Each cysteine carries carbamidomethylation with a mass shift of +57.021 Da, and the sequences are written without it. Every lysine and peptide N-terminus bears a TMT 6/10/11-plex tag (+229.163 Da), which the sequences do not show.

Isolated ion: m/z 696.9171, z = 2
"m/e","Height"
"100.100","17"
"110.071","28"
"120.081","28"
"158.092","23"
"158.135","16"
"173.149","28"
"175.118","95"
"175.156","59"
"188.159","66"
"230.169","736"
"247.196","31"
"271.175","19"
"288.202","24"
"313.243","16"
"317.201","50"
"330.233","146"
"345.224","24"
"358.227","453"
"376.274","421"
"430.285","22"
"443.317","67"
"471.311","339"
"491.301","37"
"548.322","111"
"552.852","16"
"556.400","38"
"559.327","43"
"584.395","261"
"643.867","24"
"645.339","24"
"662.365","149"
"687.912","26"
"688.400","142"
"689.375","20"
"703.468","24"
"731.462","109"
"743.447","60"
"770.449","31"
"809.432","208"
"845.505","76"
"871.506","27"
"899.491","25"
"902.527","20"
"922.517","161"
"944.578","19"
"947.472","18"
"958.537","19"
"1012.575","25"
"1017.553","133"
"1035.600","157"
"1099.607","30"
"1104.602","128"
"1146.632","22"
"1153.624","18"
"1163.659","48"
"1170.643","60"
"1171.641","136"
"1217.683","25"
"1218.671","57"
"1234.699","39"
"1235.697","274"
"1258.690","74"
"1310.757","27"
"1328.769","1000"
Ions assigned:
mz,ion
120.081,imm. F
230.169,intact tag
330.233,a1
358.227,b1
376.274,y1
443.317,a2
471.311,b2
491.301,y2
548.322,y3
556.400,a3
584.395,b3
645.339,y4-NH3
662.365,y4
687.912,parent-H2O 2+
688.400,parent-NH3 2+
703.468,a4
731.462,b4
809.432,y5
845.505,b5
902.527,b6
922.517,y6
1017.553,b7
1035.600,y7
Putative IDs:
#1 QLLFNGDK: 0.99
PTMs: only the fixed ones | Molecular formula: C58[13C]8H107N13[15N]2O17 | Theoretical neutral mass: 1391.8178 Da | Error: +1.3 ppm | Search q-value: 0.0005 | From protein: Gamma-glutamyltransferase (NEMVEDRAFT_v1g112072, A7SBB1) | Species: Nematostella vectensis | Order taken from the database: none

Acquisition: The sample analysed here came from Nematostella vectensis. Digestion of the proteins employed trypsin. Which instrument? Q Exactive.